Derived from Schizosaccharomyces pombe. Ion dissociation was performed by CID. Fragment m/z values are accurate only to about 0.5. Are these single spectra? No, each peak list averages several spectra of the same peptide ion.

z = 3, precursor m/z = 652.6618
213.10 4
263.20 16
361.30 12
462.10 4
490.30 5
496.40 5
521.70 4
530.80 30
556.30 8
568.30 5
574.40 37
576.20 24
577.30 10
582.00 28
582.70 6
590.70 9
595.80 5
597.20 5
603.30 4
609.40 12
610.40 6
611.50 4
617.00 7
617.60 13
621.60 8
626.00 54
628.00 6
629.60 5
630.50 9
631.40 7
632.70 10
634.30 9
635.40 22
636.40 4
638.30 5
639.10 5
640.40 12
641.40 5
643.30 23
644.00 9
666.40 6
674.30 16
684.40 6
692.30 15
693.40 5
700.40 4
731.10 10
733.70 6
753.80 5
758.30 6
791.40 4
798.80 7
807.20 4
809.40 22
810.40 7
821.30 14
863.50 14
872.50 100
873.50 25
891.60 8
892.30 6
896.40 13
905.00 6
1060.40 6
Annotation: b2 213.10, y2 361.30, y3 490.30, b5 496.40, y9(2+) 530.80, b12(2+) 568.30, y10(2+) 574.40, y4 577.30, b6 609.40, b6 iso1 610.40, b13(2+) 632.70, y12(2+) or y5-H2O 674.30, y5 692.30, y5 iso1 693.40, y13(2+) 731.10, b8-H2O 791.40, b8 809.40, b8 iso1 810.40, y6 821.30, y16-H2O(2+) 863.50, y16(2+) 872.50, b17(2+) 891.60, y7 892.30, b9 896.40, y9 1060.40
Sequences that fit:
1. LVPGELSLSPAAEDSEWR | almost certain
Elemental formula: C86H134N22O30
Explained intensity: 49%
Backbone bonds with an ion: 12 of 17
Species: Schizosaccharomyces pombe
Residues the ladder does not order: L1-V2, P3-E5, S7-L8, P10-A11